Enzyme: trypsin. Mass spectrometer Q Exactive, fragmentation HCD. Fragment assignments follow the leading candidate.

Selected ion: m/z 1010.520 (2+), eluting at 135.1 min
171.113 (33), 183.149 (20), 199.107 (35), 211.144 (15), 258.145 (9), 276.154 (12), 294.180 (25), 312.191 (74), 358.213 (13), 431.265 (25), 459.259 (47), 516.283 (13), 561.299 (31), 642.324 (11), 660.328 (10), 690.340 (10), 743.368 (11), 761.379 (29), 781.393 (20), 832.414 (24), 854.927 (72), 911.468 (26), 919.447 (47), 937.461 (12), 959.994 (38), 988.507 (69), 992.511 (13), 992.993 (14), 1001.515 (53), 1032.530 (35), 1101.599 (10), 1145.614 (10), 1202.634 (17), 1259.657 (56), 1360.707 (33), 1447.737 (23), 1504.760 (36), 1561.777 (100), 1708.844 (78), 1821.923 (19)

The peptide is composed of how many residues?
It has 20 residues.

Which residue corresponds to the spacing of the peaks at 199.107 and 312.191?
Spacing 113.084 -> leucine or isoleucine (L/I), residue mass 113.084.

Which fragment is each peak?
171.113 is a2 | 183.149 is int(PI-CO) | 199.107 is b2 | 211.144 is int(PI) | 258.145 is y2-H2O | 276.154 is y2 | 294.180 is b3-H2O | 312.191 is b3 | 358.213 is int(PIF) | 431.265 is a4 | 459.259 is b4 | 516.283 is b5 | 561.299 is y4 | 642.324 is b7-H2O | 660.328 is b7 | 690.340 is y5 | 743.368 is b8-H2O | 761.379 is b8 | 781.393 is y16 2+ | 832.414 is y7 | 854.927 is y17 2+ | 911.468 is y18 2+ | 919.447 is y8 | 937.461 is b19 2+ | 959.994 is y19 2+ | 988.507 is b11 | 1001.515 is precursor-H2O 2+ | 1032.530 is y9 | 1101.599 is b12 | 1145.614 is y10 | 1202.634 is y11 | 1259.657 is b14 | 1360.707 is y13 | 1447.737 is y14 | 1504.760 is y15 | 1561.777 is y16 | 1708.844 is y17 | 1821.923 is y18

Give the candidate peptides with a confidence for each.
1. TPIFGGSTGGLLSAAEREEK: confident

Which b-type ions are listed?
b2, b3, b4, b5, b7, b8, b11, b12, b14 and b19.